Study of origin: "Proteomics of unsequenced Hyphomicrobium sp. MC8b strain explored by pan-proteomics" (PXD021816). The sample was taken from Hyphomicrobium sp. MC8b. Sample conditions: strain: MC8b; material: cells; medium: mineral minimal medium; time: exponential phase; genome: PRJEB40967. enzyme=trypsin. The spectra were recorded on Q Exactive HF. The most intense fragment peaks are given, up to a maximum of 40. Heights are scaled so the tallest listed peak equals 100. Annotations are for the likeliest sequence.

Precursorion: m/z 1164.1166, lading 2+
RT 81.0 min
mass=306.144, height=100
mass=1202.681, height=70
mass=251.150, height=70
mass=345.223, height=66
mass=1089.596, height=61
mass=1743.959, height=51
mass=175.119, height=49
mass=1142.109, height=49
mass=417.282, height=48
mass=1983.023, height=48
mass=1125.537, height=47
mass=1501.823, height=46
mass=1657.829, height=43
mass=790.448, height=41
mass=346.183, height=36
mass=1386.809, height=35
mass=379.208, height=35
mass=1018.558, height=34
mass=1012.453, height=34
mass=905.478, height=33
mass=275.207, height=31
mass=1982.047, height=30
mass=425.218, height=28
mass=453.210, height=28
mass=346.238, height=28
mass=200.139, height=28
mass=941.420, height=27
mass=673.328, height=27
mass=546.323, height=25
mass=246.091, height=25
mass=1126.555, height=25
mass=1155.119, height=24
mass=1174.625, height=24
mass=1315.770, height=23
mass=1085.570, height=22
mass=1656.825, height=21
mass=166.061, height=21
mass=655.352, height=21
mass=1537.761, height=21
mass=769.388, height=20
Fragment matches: 200.14 = AK internal, 246.09 = MGG internal, 275.21 = y2, 306.14 = b3, 417.28 = y4, 425.22 = a4, 453.21 = b4, 546.32 = y5, 769.39 = b15²⁺, 790.45 = y7, 905.48 = y8, 941.42 = b9, 1012.45 = b10, 1018.56 = y9, 1089.60 = y10, 1125.54 = b11, 1202.68 = y11, 1315.77 = y12, 1386.81 = y13, 1501.82 = y14, 1537.76 = b15, 1743.96 = y17
Best hit: TGFFMGGKDAILALDMIEAAKK - high, 99%
Elemental formula: C105H171N25O30S2
Theoretical neutral mass: 2326.2065 Da
Mass error: +5.2 ppm
Explained intensity: 57%
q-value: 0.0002
Precursor neutral mass: 2326.219 Da
Residues whose order the peaks leave open: T1-F3, G6-K8, M16-I17